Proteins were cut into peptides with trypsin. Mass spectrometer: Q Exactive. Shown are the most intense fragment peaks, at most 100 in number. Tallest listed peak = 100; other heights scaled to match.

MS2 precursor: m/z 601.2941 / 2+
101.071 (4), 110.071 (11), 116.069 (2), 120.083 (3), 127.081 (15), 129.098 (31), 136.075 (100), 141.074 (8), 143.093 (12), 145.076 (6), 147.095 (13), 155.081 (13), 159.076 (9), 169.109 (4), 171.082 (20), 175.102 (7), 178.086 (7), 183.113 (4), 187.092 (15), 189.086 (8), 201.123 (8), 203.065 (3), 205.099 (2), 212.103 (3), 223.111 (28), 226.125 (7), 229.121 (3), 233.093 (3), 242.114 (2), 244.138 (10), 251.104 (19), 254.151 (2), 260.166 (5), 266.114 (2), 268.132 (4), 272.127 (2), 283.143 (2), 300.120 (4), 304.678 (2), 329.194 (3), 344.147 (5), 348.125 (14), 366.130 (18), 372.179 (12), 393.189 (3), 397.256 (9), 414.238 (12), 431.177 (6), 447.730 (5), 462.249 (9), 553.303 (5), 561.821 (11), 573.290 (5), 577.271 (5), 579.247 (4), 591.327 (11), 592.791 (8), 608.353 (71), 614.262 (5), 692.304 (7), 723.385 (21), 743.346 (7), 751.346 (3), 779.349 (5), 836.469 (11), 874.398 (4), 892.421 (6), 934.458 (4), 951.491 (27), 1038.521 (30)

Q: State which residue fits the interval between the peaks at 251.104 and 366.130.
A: Observed difference: 115.026. Matching residue: aspartate (D). Residue mass: 115.027.

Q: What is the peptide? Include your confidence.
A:
* YSDLDPNHIK 0.99

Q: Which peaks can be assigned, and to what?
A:
| m/z | ion |
|---|---|
| 397.256 | y3 +HIK |
| 608.353 | y5 +PN |
| 304.678 | y5++ |
| 723.385 | y6 +D |
| 836.469 | y7 +L |
| 951.491 | y8 +D |
| 1038.521 | y9 +S |
| 251.104 | b2 +YS |
| 366.130 | b3 +D |
| 591.327 | y5-NH3 |
| 934.458 | y8-NH3 |
| 233.093 | b2-H2O |
| 348.125 | b3-H2O |
| 223.111 | a2 |
| 592.791 | precursor-NH3++ |
| 203.065 | int SD |
| 212.103 | int PN |
| 344.147 | int DLD |
| 431.177 | int SDLD |
| 462.249 | int PNHI |
| 110.071 | imm(H) |
| 136.075 | imm(Y) |